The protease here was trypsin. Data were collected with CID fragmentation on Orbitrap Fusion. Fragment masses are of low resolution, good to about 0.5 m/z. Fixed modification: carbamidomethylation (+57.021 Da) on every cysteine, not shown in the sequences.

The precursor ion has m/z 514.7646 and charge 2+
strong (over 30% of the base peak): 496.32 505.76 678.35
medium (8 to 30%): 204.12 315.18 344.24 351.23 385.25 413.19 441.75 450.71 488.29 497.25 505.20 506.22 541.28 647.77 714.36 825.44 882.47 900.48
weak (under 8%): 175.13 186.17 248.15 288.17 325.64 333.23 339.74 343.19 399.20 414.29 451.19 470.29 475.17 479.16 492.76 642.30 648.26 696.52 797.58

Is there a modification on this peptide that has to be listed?
No, none.

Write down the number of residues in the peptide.
Number of residues: 9.

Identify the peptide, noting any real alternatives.
GTRPEHFGK
How sure: confident

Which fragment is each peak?
204.12: y2+ +GK | 351.23: y3+ +F | 488.29: y4+ +H | 714.36: y6+ +PE | 315.18: b3+ +GTR | 541.28: b5+ +PE | 678.35: b6+ +H | 339.74: b6++ | 825.44: b7+ +F | 413.19: b7++ | 882.47: b8+ +G | 441.75: b8++ | 186.17: y2-H2O+ | 333.23: y3-H2O+ | 470.29: y4-H2O+ | 505.76: parent-H2O++

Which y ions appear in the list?
y2, y3, y4 and y6.

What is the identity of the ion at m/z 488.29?
m/z 488.29 = y4+; the last 4 residues (HFGK), charge 1+.

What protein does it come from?
40S ribosomal protein S19 (AB1Y20_003550, A0AB34J5K7), residues 90 to 98.

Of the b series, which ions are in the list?
b3, b5, b6, b7 and b8.